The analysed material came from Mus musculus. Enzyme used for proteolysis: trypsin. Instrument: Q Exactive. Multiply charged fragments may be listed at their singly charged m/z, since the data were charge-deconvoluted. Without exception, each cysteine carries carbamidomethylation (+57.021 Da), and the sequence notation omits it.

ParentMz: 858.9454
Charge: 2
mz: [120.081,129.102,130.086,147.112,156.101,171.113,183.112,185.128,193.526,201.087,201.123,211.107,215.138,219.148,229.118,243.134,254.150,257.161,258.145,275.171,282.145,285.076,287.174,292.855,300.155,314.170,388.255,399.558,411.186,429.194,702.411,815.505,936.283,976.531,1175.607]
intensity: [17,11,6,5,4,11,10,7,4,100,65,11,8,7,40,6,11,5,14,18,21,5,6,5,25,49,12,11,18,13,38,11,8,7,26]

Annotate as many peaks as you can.
- 201.087: internal AE
- 201.123: a2
- 314.170: internal AEL
- 229.118: b2
- 702.411: y7
- 1175.607: y11
- 300.155: b3
- 282.145: b3-H2O
- 411.186: b4-H2O
- 275.171: y2
- 258.145: y2-NH3
- 429.194: b4
- 388.255: y3
- 815.505: y8
- 171.113: internal VA
- 129.102: y1-H2O
- 211.107: b2-H2O
- 215.138: internal EL-CO
- 185.128: internal LA
- 243.134: internal EL
- 130.086: y1-NH3
- 147.112: y1
- 257.161: y2-H2O

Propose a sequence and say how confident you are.
EVAELAECIGSGLIQK
Match probability: 99%

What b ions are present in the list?
b2, b3 and b4.

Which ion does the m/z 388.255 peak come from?
m/z 388.255: y3, the last 3 residues (IQK), charge 1+.

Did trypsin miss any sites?
Zero missed sites.